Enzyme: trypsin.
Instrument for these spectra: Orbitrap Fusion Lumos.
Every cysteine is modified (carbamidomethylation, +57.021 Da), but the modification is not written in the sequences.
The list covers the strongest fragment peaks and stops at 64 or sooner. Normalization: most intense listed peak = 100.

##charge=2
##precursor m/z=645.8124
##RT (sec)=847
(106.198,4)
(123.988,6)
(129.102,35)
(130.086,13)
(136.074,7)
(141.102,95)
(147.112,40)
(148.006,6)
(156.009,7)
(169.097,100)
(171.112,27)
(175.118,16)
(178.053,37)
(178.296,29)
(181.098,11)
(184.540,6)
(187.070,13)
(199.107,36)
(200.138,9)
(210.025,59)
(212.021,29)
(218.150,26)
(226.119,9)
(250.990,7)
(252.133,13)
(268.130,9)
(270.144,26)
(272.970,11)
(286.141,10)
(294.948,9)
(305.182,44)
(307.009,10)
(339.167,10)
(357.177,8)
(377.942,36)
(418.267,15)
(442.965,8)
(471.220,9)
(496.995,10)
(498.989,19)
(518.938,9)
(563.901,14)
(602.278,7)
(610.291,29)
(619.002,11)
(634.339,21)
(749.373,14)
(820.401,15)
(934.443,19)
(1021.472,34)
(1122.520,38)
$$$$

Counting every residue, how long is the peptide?
It contains 13 residues.

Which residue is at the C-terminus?
Lysine, i.e. K.

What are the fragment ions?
{"b2": 169.097, "a2": 141.102, "y3": 305.182, "y1": 147.112, "y11": 1122.520, "internal-PT": 199.107, "y1-H2O": 129.102, "y10": 1021.472, "y12 2+": 610.291, "internal-PT-CO": 171.112, "y2": 218.150, "b3": 270.144, "y6": 634.339, "y9": 934.443, "y8": 820.401, "y4": 418.267, "y7": 749.373, "y1-NH3": 130.086, "b3-H2O": 252.133, "internal-AD": 187.070, "internal-PT-H2O": 181.098, "b4-H2O": 339.167, "internal-PTS": 286.141, "internal-PTS-H2O": 268.130, "y2-H2O": 200.138, "b5": 471.220, "b4": 357.177}

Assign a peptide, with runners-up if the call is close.
1. APTSNADSELSAK (0.99)

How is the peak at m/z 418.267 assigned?
That's y4 at m/z 418.267, in other words the last 4 residues (LSAK), charge 1+.